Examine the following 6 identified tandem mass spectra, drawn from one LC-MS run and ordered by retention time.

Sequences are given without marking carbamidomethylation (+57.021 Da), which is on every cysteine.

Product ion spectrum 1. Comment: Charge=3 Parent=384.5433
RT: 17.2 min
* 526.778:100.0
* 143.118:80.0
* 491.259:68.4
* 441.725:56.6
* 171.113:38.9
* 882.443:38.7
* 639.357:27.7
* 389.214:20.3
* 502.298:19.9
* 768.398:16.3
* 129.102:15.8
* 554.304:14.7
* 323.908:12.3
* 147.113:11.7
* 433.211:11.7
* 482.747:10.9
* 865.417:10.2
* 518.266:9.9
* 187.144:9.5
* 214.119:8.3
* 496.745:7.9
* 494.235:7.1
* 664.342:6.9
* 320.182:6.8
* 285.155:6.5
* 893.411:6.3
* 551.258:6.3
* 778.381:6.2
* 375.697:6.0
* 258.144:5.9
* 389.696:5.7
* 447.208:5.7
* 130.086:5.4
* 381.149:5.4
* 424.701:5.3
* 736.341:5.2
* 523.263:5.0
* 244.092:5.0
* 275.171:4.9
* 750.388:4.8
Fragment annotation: 129.102 y_1-H2O | 130.086 y_1-NH3 | 143.118 a_2 | 147.113 y_1 | 171.113 b_2 | 214.119 int VN | 244.092 int NE | 258.144 y_2-NH3 | 275.171 y_2 | 285.155 int AVN | 320.182 y_5^2 | 375.697 y_6-H2O^2 | 381.149 int NEH | 389.214 y_3 | 433.211 y_7-NH3^2 | 441.725 y_7^2 | 482.747 y_8-NH3^2 | 491.259 y_8^2 | 494.235 int NEHL | 502.298 y_4 | 518.266 y_9-NH3^2 | 526.778 y_9^2 | 639.357 y_5 | 750.388 y_6-H2O | 768.398 y_6 | 865.417 y_7-NH3 | 882.443 y_7
Putative peptide: VAVNEHLNQK
Match confidence: confident
Share of listed intensity explained: 86%

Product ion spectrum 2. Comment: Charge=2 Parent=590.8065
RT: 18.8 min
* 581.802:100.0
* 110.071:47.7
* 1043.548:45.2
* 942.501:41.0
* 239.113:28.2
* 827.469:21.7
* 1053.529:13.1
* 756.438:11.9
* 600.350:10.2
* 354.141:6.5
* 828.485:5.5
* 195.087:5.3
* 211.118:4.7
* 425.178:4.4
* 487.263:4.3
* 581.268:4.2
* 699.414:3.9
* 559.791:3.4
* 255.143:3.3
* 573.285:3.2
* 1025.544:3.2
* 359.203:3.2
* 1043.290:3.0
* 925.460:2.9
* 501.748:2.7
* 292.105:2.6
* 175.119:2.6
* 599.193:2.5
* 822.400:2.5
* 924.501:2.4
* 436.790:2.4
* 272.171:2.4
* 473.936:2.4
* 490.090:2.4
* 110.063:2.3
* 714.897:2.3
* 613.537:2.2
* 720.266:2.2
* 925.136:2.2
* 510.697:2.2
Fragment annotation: 110.071 imm. H | 175.119 y_1 | 211.118 a_2 | 239.113 b_2 | 255.143 y_2-NH3 | 272.171 y_2 | 354.141 b_3 | 359.203 y_3 | 425.178 b_4 | 487.263 y_4 | 581.268 b_6 | 581.802 precursor-H2O^2 | 600.350 y_5 | 699.414 y_6 | 756.438 y_7 | 827.469 y_8 | 942.501 y_9 | 1025.544 y_10-H2O | 1043.548 y_10
Putative peptide: HTDAGVIQSPR
Match confidence: confident
Share of listed intensity explained: 83%

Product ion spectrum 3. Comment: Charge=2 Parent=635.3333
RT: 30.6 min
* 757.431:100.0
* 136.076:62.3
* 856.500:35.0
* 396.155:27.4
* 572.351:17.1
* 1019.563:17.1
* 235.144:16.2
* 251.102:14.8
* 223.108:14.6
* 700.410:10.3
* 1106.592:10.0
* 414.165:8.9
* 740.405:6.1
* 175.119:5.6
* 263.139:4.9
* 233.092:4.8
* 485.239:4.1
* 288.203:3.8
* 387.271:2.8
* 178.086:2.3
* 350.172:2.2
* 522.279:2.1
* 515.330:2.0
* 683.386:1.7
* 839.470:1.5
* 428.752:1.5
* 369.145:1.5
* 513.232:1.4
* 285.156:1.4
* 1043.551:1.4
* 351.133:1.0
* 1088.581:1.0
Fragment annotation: 136.076 imm. Y | 175.119 y_1 | 223.108 a_2 | 233.092 b_2-H2O | 235.144 int YV-CO | 251.102 b_2 | 263.139 int YV | 285.156 int VGQ | 288.203 y_2 | 350.172 int SYV | 387.271 y_3 | 396.155 b_3-H2O | 414.165 b_3 | 428.752 y_8^2 | 485.239 a_4 | 513.232 b_4 | 515.330 y_4 | 572.351 y_5 | 683.386 y_6-NH3 | 700.410 y_6 | 740.405 y_7-NH3 | 757.431 y_7 | 839.470 y_8-NH3 | 856.500 y_8 | 1019.563 y_9 | 1088.581 y_10-H2O | 1106.592 y_10
Putative peptide: YSYVGQGQVLR
Match confidence: confident
Share of listed intensity explained: 98%

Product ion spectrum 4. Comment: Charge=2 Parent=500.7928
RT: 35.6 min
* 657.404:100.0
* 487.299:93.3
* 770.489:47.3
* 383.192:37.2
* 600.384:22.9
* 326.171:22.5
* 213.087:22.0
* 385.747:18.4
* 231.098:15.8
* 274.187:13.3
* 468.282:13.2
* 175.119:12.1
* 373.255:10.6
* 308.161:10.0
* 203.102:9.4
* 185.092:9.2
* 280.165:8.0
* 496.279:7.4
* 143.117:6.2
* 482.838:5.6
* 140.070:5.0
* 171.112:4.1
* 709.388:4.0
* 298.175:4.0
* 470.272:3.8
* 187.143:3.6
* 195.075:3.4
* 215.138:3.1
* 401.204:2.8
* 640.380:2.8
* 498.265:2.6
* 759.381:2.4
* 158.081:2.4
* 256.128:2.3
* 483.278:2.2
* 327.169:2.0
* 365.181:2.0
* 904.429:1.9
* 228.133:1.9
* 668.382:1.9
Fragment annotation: 143.117 int LG-CO | 171.112 int LG | 175.119 y_1 | 187.143 int TL-CO | 203.102 a_2 | 213.087 b_2-H2O | 215.138 int TL | 228.133 int IN | 231.098 b_2 | 274.187 y_2 | 326.171 b_3-H2O | 373.255 y_3 | 383.192 b_4-H2O | 385.747 y_7^2 | 401.204 b_4 | 470.272 y_4-NH3 | 487.299 y_4 | 496.279 b_5-H2O | 600.384 y_5 | 640.380 y_6-NH3 | 657.404 y_6 | 709.388 b_7-H2O | 770.489 y_7
Putative peptide: ETLGINVVR
Match confidence: confident
Share of listed intensity explained: 86%

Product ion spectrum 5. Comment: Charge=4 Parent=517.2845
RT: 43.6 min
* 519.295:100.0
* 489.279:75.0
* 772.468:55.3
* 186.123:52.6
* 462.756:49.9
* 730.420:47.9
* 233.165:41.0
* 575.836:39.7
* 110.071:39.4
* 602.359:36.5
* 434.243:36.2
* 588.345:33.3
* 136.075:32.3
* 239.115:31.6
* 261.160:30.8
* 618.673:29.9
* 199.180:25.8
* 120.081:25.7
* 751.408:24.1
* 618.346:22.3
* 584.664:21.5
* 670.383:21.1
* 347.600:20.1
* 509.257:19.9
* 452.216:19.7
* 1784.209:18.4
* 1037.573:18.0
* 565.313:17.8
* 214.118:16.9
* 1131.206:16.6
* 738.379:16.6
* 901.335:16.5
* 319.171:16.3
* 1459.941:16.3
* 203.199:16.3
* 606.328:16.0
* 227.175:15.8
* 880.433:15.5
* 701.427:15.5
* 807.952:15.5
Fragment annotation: 110.071 imm. H | 136.075 imm. Y | 186.123 a_2 | 199.180 int IL-CO | 214.118 b_2 | 227.175 int IL | 239.115 int TH | 319.171 y_3 | 434.243 y_8^2 | 462.756 y_9^2 | 489.279 y_5 | 519.295 y_10^2 | 565.313 b_5 | 575.836 y_11^2 | 584.664 y_16^3 | 602.359 y_6 | 618.346 y_17^3 | 730.420 y_7 | 751.408 y_14^2 | 807.952 y_15^2 | 1037.573 y_10
Putative peptide: NVTHLYSTILGHQIGLSGR
Match confidence: confident
Share of listed intensity explained: 62%

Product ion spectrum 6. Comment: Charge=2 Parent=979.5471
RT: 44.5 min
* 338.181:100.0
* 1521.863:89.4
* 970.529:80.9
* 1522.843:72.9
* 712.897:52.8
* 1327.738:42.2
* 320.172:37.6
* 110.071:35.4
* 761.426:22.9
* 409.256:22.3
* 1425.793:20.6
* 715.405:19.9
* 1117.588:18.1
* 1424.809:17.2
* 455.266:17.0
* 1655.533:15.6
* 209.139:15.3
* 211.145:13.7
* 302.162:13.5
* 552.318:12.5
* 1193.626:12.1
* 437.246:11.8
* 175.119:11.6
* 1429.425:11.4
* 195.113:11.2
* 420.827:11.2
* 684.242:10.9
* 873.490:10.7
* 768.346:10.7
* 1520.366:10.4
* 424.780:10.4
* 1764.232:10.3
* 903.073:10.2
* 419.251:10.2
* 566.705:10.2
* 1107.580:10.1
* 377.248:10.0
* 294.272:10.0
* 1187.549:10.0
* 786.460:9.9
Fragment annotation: 110.071 imm. H | 175.119 y_1 | 195.113 int PP | 211.145 int PL | 320.172 b_3-H2O | 338.181 b_3 | 409.256 a_4 | 437.246 b_4 | 455.266 int PPLF | 552.318 int PPPLF | 712.897 y_14^2 | 715.405 y_7 | 761.426 y_15^2 | 786.460 y_8 | 873.490 y_9 | 970.529 y_10 | 1117.588 y_11 | 1327.738 y_13 | 1424.809 y_14 | 1521.863 y_15
Putative peptide: LSHVPPPLFPSAPATLASR
Match confidence: confident
Share of listed intensity explained: 68%

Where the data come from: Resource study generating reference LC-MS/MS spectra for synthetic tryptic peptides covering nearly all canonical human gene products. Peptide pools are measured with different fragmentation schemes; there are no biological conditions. Sample details: run type: standard. Fragmentation was done with HCD. These are synthetic peptides, not a digest.